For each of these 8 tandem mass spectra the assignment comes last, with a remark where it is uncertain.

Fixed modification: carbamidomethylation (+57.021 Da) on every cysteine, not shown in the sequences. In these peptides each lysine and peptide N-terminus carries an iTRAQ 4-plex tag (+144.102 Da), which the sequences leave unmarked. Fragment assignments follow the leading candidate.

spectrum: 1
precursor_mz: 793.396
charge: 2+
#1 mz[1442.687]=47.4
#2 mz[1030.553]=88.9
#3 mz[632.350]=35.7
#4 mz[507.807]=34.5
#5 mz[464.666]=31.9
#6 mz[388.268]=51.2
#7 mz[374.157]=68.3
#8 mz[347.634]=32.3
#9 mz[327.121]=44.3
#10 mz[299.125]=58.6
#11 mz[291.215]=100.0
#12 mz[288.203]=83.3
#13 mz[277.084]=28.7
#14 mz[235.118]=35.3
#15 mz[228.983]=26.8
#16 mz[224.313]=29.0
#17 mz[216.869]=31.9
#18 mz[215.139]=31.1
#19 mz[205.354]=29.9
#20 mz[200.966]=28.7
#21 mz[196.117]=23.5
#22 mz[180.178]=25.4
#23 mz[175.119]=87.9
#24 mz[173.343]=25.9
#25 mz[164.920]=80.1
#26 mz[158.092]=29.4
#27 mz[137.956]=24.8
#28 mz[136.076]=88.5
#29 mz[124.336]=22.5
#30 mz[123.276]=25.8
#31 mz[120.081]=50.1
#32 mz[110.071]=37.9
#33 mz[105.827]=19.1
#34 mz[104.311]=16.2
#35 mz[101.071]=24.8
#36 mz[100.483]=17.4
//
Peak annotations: -
ID: not identified
Neutral mass: 1584.777 Da

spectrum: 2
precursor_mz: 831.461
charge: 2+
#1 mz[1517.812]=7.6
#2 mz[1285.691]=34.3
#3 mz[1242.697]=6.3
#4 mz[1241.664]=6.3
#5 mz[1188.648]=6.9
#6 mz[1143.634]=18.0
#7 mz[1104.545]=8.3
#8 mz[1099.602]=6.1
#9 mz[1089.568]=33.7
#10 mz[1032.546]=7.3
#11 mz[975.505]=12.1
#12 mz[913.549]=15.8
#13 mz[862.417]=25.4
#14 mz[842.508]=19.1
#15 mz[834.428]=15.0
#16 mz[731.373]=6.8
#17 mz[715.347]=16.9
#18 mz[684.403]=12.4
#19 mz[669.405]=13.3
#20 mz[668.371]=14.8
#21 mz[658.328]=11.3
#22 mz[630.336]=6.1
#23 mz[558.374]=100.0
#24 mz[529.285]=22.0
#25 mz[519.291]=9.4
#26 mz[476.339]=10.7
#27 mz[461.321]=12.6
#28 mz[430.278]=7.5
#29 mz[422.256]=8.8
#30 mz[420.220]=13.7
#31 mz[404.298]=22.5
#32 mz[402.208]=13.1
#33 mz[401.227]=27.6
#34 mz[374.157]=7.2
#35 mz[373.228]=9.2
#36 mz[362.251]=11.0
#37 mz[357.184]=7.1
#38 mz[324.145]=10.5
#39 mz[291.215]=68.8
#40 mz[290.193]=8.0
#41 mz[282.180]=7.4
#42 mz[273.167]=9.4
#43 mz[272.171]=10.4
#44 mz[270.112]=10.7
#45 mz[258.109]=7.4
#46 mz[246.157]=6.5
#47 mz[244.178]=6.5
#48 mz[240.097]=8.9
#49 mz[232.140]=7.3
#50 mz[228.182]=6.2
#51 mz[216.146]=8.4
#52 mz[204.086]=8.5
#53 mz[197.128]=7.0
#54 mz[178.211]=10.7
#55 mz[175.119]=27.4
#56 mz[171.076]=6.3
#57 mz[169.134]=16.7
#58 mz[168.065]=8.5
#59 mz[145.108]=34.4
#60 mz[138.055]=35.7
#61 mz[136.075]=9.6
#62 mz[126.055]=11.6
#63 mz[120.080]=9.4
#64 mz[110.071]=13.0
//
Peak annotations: imm. F at 120.08 | cleaved tag at 145.11 | b1 at 216.15 | b2 at 273.17 | y1 at 291.22 | a3 at 373.23 | b3 at 401.23 | y2 at 404.30 | y3 at 461.32 | b4 at 529.29 | y4 at 558.37 | a5 at 630.34 | b5 at 658.33 | y5-H2O at 669.41 | b6 at 715.35 | a7 at 834.43 | b7 at 862.42 | b8 at 975.51 | b9 at 1104.55
ID: AGQQEGFLEPGLK (0.99)
Neutral mass: 1660.907 Da | Order not shown by the fragments: none

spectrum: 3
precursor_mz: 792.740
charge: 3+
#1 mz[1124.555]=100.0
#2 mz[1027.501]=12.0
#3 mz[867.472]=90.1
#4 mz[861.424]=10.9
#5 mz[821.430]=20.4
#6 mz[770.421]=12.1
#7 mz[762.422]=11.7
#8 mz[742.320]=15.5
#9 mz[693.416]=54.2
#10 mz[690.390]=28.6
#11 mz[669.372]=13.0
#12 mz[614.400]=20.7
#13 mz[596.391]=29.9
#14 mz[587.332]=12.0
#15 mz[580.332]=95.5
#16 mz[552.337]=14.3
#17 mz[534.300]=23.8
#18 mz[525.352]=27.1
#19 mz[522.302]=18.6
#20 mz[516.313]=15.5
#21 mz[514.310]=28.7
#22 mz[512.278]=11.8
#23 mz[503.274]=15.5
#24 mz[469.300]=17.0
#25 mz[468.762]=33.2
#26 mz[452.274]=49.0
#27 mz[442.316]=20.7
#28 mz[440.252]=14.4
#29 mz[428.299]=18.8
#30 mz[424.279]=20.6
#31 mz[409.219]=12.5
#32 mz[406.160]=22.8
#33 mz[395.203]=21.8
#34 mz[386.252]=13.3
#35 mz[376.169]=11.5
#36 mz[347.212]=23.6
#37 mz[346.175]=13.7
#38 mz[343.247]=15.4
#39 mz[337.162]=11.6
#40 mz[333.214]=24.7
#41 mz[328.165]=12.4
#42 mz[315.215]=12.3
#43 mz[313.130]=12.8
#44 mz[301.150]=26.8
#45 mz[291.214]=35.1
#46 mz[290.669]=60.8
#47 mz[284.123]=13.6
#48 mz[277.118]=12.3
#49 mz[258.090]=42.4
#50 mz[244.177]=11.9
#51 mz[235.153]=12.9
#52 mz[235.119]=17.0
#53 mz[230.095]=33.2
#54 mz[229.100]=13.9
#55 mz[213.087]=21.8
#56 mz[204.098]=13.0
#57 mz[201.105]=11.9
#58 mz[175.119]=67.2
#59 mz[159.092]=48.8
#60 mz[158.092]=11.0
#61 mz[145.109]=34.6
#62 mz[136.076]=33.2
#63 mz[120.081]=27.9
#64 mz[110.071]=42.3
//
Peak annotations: -
ID: unidentified
Neutral mass: 2375.198 Da

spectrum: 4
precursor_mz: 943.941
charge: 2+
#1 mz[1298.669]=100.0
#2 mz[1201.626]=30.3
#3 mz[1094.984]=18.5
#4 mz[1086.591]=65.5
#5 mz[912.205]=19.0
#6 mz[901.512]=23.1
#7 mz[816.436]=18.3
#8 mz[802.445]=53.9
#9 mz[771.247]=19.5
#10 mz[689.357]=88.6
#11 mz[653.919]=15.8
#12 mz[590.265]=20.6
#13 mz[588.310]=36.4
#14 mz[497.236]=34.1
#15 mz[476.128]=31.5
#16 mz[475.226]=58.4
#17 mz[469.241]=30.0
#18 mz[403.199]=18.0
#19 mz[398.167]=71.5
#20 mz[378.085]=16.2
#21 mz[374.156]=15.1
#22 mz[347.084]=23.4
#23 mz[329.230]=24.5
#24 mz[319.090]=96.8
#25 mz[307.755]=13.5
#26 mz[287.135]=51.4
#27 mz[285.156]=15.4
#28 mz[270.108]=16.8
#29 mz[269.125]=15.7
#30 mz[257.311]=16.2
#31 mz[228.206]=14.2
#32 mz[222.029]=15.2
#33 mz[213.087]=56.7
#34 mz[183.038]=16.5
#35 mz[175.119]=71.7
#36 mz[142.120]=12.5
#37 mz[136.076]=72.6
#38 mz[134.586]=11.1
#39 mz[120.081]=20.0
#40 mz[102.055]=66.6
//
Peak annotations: -
ID: none found
Neutral mass: 1885.867 Da

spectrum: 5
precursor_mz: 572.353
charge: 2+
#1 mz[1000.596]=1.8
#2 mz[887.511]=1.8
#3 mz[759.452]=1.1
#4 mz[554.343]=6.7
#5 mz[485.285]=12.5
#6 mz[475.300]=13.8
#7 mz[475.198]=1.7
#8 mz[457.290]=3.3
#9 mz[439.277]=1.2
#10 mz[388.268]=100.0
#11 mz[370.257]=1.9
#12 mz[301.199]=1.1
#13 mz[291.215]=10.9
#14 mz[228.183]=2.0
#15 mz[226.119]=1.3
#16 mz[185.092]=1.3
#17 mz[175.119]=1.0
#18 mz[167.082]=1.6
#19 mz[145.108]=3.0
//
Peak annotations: -
ID: no reliable match
Neutral mass: 1142.691 Da

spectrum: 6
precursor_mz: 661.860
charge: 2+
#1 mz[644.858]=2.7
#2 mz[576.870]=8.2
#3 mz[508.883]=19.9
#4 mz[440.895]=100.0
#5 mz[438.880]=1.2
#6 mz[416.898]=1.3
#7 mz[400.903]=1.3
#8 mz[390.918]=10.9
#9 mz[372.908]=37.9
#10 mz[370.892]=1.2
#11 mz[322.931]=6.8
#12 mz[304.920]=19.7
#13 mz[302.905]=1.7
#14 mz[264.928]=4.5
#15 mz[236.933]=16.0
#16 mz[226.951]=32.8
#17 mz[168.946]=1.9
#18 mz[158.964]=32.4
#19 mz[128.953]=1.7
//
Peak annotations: -
ID: no peptide assigned
Neutral mass: 1321.705 Da

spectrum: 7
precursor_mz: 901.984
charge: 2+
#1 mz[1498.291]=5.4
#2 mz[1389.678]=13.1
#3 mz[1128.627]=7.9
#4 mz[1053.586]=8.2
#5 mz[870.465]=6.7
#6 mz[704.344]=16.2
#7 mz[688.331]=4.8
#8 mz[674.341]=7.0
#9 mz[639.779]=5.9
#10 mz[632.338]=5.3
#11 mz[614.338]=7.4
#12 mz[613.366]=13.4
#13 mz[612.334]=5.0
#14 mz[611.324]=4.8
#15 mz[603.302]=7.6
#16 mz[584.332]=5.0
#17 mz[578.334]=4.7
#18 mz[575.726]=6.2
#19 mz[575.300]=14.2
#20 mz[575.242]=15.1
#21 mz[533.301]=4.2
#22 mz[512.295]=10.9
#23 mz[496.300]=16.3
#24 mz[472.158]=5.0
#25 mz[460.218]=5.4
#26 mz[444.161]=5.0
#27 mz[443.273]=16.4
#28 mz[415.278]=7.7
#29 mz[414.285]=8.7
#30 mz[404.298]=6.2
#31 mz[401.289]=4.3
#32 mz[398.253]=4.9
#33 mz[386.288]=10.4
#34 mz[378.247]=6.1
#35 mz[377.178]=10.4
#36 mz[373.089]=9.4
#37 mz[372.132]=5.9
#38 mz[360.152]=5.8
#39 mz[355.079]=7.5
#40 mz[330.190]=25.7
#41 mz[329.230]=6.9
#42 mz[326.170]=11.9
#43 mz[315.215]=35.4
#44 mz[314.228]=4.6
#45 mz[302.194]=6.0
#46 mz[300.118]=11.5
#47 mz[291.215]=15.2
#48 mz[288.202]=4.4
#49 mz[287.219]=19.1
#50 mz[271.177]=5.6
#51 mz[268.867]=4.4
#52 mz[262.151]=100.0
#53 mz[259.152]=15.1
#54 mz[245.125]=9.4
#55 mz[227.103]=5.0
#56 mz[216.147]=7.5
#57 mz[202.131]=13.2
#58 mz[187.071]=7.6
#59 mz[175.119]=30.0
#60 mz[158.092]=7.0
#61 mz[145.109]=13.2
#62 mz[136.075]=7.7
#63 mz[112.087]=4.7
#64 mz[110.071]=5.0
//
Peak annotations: imm. R-NH3 at 112.09 | imm. Y at 136.08 | cleaved tag at 145.11 | y1-NH3 at 158.09 | y1 at 175.12 | b1 at 202.13 | y2-NH3 at 271.18 | a2 at 287.22 | y2 at 288.20 | b2 at 315.22 | int(EPV) at 326.17 | int(PCN) at 372.13 | a3 at 386.29 | b3 at 414.29 | y5 at 613.37 | y11 at 1389.68
ID: GLVPCNYLEPVELR (0.80)
Neutral mass: 1801.953 Da

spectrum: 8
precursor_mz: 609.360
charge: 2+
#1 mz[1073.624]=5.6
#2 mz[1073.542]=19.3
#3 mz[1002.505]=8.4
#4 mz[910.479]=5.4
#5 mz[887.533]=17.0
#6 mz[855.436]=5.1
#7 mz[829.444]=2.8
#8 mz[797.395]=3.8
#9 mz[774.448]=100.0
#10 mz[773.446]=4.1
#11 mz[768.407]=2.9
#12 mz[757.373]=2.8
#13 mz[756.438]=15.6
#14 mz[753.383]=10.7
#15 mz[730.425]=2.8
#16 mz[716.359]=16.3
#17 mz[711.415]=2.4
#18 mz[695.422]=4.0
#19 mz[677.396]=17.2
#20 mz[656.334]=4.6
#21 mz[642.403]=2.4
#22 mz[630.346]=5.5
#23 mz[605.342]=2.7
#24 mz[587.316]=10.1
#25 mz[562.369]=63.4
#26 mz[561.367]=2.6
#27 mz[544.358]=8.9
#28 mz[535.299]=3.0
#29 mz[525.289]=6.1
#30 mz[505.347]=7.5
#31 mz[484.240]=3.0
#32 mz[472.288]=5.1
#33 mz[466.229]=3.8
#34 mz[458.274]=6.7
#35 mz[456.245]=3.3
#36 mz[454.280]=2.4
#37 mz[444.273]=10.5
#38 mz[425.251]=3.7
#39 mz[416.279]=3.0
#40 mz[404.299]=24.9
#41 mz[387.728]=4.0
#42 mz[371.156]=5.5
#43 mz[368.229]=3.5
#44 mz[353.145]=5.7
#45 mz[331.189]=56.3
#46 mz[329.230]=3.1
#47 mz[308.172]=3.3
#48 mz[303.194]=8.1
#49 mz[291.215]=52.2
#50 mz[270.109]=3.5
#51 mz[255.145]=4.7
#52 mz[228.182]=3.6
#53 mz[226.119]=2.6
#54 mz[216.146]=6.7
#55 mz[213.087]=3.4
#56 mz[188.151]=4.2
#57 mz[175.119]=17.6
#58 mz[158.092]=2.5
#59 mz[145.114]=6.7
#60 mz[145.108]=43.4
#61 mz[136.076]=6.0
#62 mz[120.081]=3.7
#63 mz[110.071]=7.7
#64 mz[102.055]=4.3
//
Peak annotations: -
ID: no reliable match
Neutral mass: 1216.705 Da

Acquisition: Taxonomy: Mus musculus. Recorded for this sample: material: sperm; itraq mix: Cmtm4 knockout and wild type. Proteins were digested with trypsin. Analysis was carried out on Q Exactive.